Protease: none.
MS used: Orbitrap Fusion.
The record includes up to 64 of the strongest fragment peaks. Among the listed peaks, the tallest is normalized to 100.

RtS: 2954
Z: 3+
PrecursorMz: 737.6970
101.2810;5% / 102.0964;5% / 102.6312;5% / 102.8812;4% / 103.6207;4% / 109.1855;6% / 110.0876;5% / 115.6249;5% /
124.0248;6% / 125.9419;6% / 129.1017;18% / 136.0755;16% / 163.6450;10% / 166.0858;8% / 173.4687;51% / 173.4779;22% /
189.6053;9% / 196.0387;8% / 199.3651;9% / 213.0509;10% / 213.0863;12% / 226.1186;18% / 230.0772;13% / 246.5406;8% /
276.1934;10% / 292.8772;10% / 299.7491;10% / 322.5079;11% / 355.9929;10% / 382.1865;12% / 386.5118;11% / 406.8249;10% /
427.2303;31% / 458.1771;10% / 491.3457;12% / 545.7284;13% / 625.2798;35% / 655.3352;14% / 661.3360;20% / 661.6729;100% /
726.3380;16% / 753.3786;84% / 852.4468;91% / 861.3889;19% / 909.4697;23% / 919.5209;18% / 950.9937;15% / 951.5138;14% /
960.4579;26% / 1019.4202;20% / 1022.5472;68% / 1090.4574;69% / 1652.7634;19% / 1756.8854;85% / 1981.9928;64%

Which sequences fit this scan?
DNPQTHYYAVAVVKKDTDF
Match probability: 99%

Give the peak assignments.
136.0755 Y immonium | 166.0858 y1 | 213.0509 b2-NH3 | 226.1186 PQ internal | 230.0772 b2 | 545.7284 b9^2 | 625.2798 y5 | 661.3360 y17^3 | 753.3786 y6 | 852.4468 y7 | 951.5138 y8 | 1019.4202 b8 | 1022.5472 y9 | 1090.4574 b9 | 1756.8854 y15 | 1981.9928 y17